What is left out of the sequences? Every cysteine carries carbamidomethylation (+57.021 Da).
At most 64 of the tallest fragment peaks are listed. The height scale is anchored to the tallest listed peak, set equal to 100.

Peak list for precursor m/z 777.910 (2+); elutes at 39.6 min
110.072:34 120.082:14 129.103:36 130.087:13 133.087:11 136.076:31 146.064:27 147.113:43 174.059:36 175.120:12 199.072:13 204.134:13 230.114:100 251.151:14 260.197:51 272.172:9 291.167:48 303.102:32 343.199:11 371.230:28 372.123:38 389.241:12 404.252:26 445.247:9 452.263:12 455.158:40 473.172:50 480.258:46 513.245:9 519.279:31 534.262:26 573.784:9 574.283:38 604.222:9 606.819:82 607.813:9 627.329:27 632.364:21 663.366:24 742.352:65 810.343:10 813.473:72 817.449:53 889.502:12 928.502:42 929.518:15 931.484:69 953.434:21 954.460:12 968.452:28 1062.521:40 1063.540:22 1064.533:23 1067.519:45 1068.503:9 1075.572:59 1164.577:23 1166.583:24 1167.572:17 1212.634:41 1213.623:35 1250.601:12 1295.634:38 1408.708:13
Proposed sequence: TQIHFDPEVVQ(deam)IK [confident, 99%]
PTMs: deamidation on Q11 | Order taken from the database: T1-Q2, P7-E8
Fragment matches:
110.072 34 immonium H
120.082 14 immonium F
129.103 36 y1-H2O
130.087 13 y1-NH3
133.087 11 ?
136.076 31 ?
146.064 27 ?
147.113 43 y1
174.059 36 ?
175.120 12 ?
199.072 13 ?
204.134 13 ?
230.114 100 b2
251.151 14 int. IH
260.197 51 y2
272.172 9 ?
291.167 48 ?
303.102 32 ?
343.199 11 b3
371.230 28 y3-H2O
372.123 38 ?
389.241 12 y3
404.252 26 ?
445.247 9 ?
452.263 12 a4
455.158 40 ?
473.172 50 ?
480.258 46 b4
513.245 9 int. IHFD
519.279 31 ?
534.262 26 b9++
573.784 9 ?
574.283 38 ?
604.222 9 ?
606.819 82 y10++
607.813 9 ?
627.329 27 b5
632.364 21 ?
663.366 24 y11++
742.352 65 b6
810.343 10 ?
813.473 72 y7
817.449 53 ?
889.502 12 ?
928.502 42 y8
929.518 15 ?
931.484 69 ?
953.434 21 ?
954.460 12 ?
968.452 28 b8
1062.521 40 ?
1063.540 22 ?
1064.533 23 ?
1067.519 45 b9
1068.503 9 ?
1075.572 59 y9
1164.577 23 ?
1166.583 24 b10
1167.572 17 ?
1212.634 41 y10
1213.623 35 ?
1250.601 12 ?
1295.634 38 b11
1408.708 13 b12

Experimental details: organism=Homo sapiens. For digestion, trypsin was used. Fragmentation = HCD.